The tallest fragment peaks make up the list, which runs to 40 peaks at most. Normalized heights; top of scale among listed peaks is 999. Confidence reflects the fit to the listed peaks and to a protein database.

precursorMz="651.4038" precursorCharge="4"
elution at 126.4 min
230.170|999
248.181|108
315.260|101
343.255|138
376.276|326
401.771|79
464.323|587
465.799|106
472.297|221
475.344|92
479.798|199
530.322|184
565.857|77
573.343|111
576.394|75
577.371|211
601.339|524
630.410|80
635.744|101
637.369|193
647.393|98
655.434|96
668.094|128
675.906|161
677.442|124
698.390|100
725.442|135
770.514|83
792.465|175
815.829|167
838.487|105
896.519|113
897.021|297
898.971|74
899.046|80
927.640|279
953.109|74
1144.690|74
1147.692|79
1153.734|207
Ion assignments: {"376.28": "y1", "927.64": "y4", "464.32": "y4²⁺", "1153.73": "y6", "577.37": "y6²⁺", "953.11": "y11²⁺", "635.74": "y11³⁺", "668.09": "y12³⁺", "343.26": "b1", "472.30": "b2", "601.34": "b3", "698.39": "b4", "675.91": "b8²⁺", "725.44": "b9²⁺", "838.49": "b11²⁺", "315.26": "a1", "573.34": "a3", "655.43": "internal-PTK[TMT6plex]V", "230.17": "intact tag"}
Best candidate: [TMT6plex]-IEEPPPTK[TMT6plex]VPEPPK[TMT6plex]K[TMT6plex] (prob. 99%)
Modifications: a TMT 6/10/11-plex tag on the N-terminus, a TMT 6/10/11-plex tag on K8, a TMT 6/10/11-plex tag on K14 and a TMT 6/10/11-plex tag on K15
Chemical formula: C110[13C]16H208N22[15N]4O31
Error: -2.2 ppm
Intensity explained: 64%
Bond coverage: 8 of 14
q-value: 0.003
Protein match: Titin (Ttn, A2ASS6)
Position in protein: 10447-10461
Protein's organism: Mus musculus

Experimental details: Sample source (organism): Mus musculus. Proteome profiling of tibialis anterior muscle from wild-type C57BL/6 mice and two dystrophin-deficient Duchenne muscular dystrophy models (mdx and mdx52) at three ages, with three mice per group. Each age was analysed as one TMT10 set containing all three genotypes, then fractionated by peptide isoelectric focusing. Sample conditions: strain: C57BL/6 background; material: tibialis anterior muscle; health: mixed: healthy and Duchenne muscular dystrophy models; time: 16 weeks of age; multiplexed genotypes: wild type, mdx, mdx52 (3 mice each). The enzyme used for digestion was trypsin. Peptides were fragmented with HCD and the spectra were recorded on Q Exactive.